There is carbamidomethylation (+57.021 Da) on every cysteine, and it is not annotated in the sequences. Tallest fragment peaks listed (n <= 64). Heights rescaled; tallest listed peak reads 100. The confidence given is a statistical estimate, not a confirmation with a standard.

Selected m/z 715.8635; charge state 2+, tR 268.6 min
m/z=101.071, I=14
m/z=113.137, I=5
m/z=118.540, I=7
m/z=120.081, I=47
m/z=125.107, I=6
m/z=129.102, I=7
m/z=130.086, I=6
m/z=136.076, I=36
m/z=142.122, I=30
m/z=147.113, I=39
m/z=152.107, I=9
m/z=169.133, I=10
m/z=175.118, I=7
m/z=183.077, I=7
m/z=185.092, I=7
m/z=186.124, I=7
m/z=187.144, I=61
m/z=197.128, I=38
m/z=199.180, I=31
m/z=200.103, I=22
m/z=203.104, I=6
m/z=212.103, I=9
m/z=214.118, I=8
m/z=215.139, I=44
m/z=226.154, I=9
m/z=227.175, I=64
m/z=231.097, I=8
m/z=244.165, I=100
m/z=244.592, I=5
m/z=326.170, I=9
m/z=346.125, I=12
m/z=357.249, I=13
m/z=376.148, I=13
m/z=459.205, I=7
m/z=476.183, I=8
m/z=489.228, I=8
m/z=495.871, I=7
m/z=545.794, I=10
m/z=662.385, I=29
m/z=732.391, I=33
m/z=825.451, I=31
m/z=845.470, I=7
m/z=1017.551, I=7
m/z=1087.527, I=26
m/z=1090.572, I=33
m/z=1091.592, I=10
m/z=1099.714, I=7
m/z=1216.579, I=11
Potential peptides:
  LTEDFYGTFLPK, 99%
Calculated mass: 1429.7129 Da | Share of listed intensity explained: 58% | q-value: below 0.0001 | Order taken from the database: L1-T2, G7-F9
Matched peaks:
m/z=101.071, I=14 <?>
m/z=113.137, I=5 <?>
m/z=118.540, I=7 <?>
m/z=120.081, I=47 <immonium F>
m/z=125.107, I=6 <?>
m/z=129.102, I=7 <y1-H2O>
m/z=130.086, I=6 <y1-NH3>
m/z=136.076, I=36 <immonium Y>
m/z=142.122, I=30 <?>
m/z=147.113, I=39 <y1>
m/z=152.107, I=9 <?>
m/z=169.133, I=10 <?>
m/z=175.118, I=7 <?>
m/z=183.077, I=7 <?>
m/z=185.092, I=7 <?>
m/z=186.124, I=7 <?>
m/z=187.144, I=61 <a2>
m/z=197.128, I=38 <b2-H2O>
m/z=199.180, I=31 <?>
m/z=200.103, I=22 <?>
m/z=203.104, I=6 <TE-CO internal>
m/z=212.103, I=9 <?>
m/z=214.118, I=8 <?>
m/z=215.139, I=44 <b2>
m/z=226.154, I=9 <y2-H2O>
m/z=227.175, I=64 <?>
m/z=231.097, I=8 <TE internal>
m/z=244.165, I=100 <y2>
m/z=244.592, I=5 <?>
m/z=326.170, I=9 <b3-H2O>
m/z=346.125, I=12 <TED internal>
m/z=357.249, I=13 <y3>
m/z=376.148, I=13 <?>
m/z=459.205, I=7 <b4>
m/z=476.183, I=8 <?>
m/z=489.228, I=8 <?>
m/z=495.871, I=7 <?>
m/z=545.794, I=10 <?>
m/z=662.385, I=29 <y6>
m/z=732.391, I=33 <?>
m/z=825.451, I=31 <y7>
m/z=845.470, I=7 <?>
m/z=1017.551, I=7 <?>
m/z=1087.527, I=26 <y9>
m/z=1090.572, I=33 <?>
m/z=1091.592, I=10 <?>
m/z=1099.714, I=7 <?>
m/z=1216.579, I=11 <y10>

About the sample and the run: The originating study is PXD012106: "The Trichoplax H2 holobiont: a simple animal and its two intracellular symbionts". The sample was sourced from Trichoplax sp. H2. Cleavage enzyme: trypsin. These are HCD spectra acquired on Q Exactive.